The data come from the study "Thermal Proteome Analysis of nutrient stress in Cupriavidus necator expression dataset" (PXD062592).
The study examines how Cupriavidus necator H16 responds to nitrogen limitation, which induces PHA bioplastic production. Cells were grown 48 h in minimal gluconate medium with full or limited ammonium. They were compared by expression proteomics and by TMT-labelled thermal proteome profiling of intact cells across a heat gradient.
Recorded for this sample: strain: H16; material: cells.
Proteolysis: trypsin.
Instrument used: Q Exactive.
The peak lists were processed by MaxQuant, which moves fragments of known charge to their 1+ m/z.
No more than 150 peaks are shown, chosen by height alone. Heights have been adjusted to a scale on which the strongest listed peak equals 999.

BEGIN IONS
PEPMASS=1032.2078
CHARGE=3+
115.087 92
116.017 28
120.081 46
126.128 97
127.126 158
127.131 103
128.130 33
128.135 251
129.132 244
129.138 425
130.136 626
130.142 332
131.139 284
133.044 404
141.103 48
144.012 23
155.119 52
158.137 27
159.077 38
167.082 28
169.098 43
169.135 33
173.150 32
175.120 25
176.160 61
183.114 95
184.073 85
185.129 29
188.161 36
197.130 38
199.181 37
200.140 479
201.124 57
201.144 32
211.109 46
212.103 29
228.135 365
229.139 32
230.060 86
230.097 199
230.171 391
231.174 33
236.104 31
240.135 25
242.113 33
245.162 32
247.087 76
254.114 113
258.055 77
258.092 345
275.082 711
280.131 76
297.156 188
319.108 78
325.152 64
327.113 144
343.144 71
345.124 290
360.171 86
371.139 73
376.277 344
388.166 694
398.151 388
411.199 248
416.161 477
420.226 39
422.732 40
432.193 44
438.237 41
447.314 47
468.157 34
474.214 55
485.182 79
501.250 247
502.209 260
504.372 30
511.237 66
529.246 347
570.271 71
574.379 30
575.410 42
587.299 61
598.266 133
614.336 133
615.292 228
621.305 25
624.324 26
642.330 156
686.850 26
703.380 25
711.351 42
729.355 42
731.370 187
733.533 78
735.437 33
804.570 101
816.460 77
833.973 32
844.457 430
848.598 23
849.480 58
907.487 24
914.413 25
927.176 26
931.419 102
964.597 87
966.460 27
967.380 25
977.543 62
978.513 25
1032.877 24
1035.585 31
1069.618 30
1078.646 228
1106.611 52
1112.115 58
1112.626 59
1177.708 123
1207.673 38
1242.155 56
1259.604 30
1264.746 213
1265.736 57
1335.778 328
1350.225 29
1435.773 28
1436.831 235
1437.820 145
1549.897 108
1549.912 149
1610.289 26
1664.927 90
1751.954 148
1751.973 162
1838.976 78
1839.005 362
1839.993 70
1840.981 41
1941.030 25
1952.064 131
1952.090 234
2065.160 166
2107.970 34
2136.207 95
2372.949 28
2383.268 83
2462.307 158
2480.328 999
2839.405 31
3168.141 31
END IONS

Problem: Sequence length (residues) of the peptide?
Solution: A total of 24 residues.

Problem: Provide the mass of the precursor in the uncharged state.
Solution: First m/z − 1.00728, then × 3: 3093.602 Da.

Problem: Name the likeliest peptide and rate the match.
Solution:
1) NLC(+57.02)NIPC(+57.02)SALLSSDITASVNC(+57.02)AK(+229.16)K(+229.16), probability 99%

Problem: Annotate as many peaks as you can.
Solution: 2480.328: y19, 275.082: int(C(+57.02)N), 388.166: b3, 130.136: reporter ion, 200.140: a2, 416.161: int(PC(+57.02)SA), 129.138: reporter ion, 133.044: C(cam) immonium, 230.171: whole tag, 228.135: b2, 1839.005: y13, 529.246: int(PC(+57.02)SAL), 258.092: int(PC(+57.02)), 376.277: y1, 130.142: reporter ion, 1335.778: y8, 345.124: int(PC(+57.02)S), 131.139: reporter ion, 502.209: b4, 128.135: reporter ion, 501.250: int(LC(+57.02)NI), 129.132: reporter ion, 1436.831: y9, 1952.090: y14, 615.292: b5, 1078.646: y5, 1264.746: y7, 230.097: int(PC(+57.02)-CO), 2065.160: y15, 1751.973: y12, 127.126: reporter ion, 2462.307: y19-H2O, 642.330: int(PC(+57.02)SALL), 1549.912: y10, 327.113: int(PC(+57.02)S-H2O), 598.266: b5-NH3, 1177.708: y6, 127.131: reporter ion, 804.570: y3, 126.128: reporter ion, 183.114: int(LS-H2O), 2136.207: y16, 1664.927: y11, 964.597: y4, 360.171: a3, 2383.268: y18, 485.182: b4-NH3, 319.108: int(C(+57.02)SA), 733.533: y2, 247.087: int(C(+57.02)N-CO), 371.139: b3-NH3, 1839.993: y13 isotope, 587.299: a5, 1112.626: y17²⁺ isotope, 1112.115: y17²⁺, 201.124: int(LS), 474.214: a4, 211.109: b2-NH3, 432.193: int(C(+57.02)SAL), 1840.981: y13 2nd isotope, 159.077: int(SA), 231.174: whole tag isotope, 128.130: reporter ion, 201.144: a2 isotope, 229.139: b2 isotope, 185.129: int(AL), 703.380: int(NC(+57.02)AK(+229.16))

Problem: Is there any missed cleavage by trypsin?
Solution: After K23; 1 in total.

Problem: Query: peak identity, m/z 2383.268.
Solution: At m/z 2383.268: y18, corresponding to the last 18 residues (CSALLSSDITASVNCAKK), charge 1+.

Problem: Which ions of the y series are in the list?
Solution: y1, y2, y3, y4, y5, y6, y7, y8, y9, y10, y11, y12, y13, y14, y15, y16, y17, y18 and y19.